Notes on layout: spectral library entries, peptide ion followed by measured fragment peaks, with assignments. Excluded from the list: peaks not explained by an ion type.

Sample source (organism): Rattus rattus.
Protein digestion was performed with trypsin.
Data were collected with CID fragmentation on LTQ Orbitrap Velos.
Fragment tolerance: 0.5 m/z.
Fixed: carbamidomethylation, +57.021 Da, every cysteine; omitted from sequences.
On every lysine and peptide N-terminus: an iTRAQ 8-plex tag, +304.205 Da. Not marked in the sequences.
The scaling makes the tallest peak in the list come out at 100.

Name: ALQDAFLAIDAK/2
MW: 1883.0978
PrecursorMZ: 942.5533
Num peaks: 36
376.3 45 b(1)
451.4 30 y(1)
489.3 28 b(2)
522.3 96 y(2)
523.3 14 y(2) isotope
617.4 30 b(3)
618.5 9 b(3) isotope
637.4 31 y(3)
638.5 7 y(3) isotope
732.5 100 b(4)
750.5 24 y(4)
803.6 56 b(5)
821.6 38 y(5)
822.6 15 y(5) isotope
950.6 55 b(6)
951.6 17 b(6) isotope
1035.7 7 a(7)
1063.6 64 b(7)
1081.7 20 y(7)
1082.8 9 y(7) isotope
1134.7 71 b(8)
1152.7 58 y(8)
1153.7 27 y(8) isotope
1247.8 39 b(9)
1248.7 21 b(9) isotope
1267.7 29 y(9)
1268.7 12 y(9) isotope
1362.7 74 b(10)
1363.7 57 b(10) isotope
1378.7 8 y(10)-NH3
1395.7 17 y(10)
1396.7 9 y(10) isotope
1433.8 18 b(11)
1434.8 13 b(11) isotope
1508.8 26 y(11)
1509.8 18 y(11) isotope
Match confidence: 0.99

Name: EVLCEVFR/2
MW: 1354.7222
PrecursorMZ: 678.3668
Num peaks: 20
305.2 13 y(2)-NH3
421.3 29 y(3)
434.3 84 b(1)
505.3 10 a(2)
533.3 47 b(2) or y(4)-NH3
550.3 14 y(4)
646.4 34 b(3)
647.3 10 b(3) isotope
710.4 27 y(5)
711.3 12 y(5) isotope
806.5 12 b(4)
823.5 68 y(6)
824.5 24 y(6) isotope
922.5 100 y(7)
923.6 47 y(7) isotope
935.5 35 b(5)
936.5 11 b(5) isotope
1034.6 34 b(6)
1035.6 9 b(6) isotope
1181.6 9 b(7)
Match confidence: 0.99

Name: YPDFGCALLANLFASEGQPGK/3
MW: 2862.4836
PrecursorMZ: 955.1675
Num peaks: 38
440.3 4 a(1)
451.4 8 y(1)
468.3 33 b(1)
469.3 5 b(1) isotope
508.3 3 y(2)
605.4 100 y(3)
606.4 20 y(3) isotope
715.5 3 y(4)-H2O
716.5 6 y(4)-NH3
733.6 6 y(4)
790.6 24 y(5)
791.6 5 y(5) isotope
820.7 58 b(12)++
827.6 3 b(4)
894.2 15 b(13)++
919.6 7 y(6)
920.7 4 y(6) isotope
1006.6 14 y(7)
1007.7 3 y(7) isotope
1059.6 4 y(8)-H2O
1077.6 8 y(8)
1078.8 3 y(8) isotope
1115.7 4 b(7)
1116.6 3 b(7) isotope
1130.3 15 b(18)++
1224.6 6 y(9)
1228.6 7 b(8)
1229.6 6 b(8) isotope
1323.8 4 b(9)-H2O
1341.7 10 b(9)
1342.7 6 b(9) isotope
1412.7 12 b(10)
1413.7 5 b(10) isotope
1526.8 3 b(11)
1639.8 5 b(12)
1640.7 4 b(12) isotope
1787.1 5 b(13)
1788.0 5 b(13) isotope
Match confidence: 0.99

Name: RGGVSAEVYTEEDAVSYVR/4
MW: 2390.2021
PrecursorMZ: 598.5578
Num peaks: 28
175.2 3 y(1)
274.3 8 y(2)
437.3 53 y(3)
438.4 10 y(3) isotope
469.9 5 y(8)++
481.4 13 b(7)++
524.3 99 y(4)
525.3 22 y(4) isotope
530.9 46 b(8)++
534.3 4 y(9)++
575.4 4 b(3)
612.5 56 b(9)++
623.4 100 y(5)
624.3 22 y(5) isotope
646.5 7 a(4)
654.0 14 b(10)-H2O++
663.0 19 b(10)++
694.5 14 y(6)
695.5 6 y(6) isotope
727.6 48 b(11)++
791.9 11 b(12)++
809.5 18 y(7)
810.6 4 y(7) isotope
849.7 36 b(13)++
885.2 71 b(14)++
938.4 6 y(8)
969.3 13 b(16)-H2O++
1059.5 3 b(17)++
Match confidence: 0.99